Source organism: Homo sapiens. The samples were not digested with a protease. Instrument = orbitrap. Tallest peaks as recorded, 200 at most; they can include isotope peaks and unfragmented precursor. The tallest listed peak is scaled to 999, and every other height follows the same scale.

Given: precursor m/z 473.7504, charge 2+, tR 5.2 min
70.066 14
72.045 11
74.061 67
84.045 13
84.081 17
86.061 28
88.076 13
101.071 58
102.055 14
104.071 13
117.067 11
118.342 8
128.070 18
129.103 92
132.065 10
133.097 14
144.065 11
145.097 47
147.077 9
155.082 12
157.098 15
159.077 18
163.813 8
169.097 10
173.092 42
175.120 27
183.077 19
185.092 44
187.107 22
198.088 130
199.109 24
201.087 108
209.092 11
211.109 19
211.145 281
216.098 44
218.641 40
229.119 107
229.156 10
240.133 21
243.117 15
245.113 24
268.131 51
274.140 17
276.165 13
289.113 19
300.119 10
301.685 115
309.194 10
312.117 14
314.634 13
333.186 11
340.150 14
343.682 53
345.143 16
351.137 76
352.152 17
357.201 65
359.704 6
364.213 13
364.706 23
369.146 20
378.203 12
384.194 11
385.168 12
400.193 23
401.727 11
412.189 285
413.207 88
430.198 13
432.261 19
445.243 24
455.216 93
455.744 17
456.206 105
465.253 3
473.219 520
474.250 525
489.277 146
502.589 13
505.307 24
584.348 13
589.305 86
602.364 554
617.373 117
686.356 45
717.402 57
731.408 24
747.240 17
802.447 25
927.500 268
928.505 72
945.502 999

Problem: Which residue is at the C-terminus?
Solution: Arginine (R).

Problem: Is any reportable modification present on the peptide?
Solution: No modifications to list.

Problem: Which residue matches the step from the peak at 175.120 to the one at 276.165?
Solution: The step is 101.045; threonine (T) has residue mass 101.048 and matches it.

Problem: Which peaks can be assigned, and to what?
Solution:
175.120 → y1 +R
276.165 → y2 +T
505.307 → y4 +TK
602.364 → y5 +P
301.685 → y5++
731.408 → y6 +E
802.447 → y7 +A
401.727 → y7++
445.243 → y8++ +S
216.098 → b3 +GSA
345.143 → b4 +E
584.348 → y5-H2O
357.201 → y6-H2O++
198.088 → b3-H2O
117.067 → a2
70.066 → immonium P
74.061 → immonium T
84.045 → immonium E-H2O
84.081 → immonium K-NH3
102.055 → immonium E

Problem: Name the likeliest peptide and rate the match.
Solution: GSAEPTKTR
Assignment confidence: confident, 99%
Close rivals: nothing close

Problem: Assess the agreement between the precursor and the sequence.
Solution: Calculation gives m/z 473.7513, hence an error of -1.8 ppm.

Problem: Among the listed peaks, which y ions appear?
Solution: y1, y2, y4, y5, y6, y7 and y8.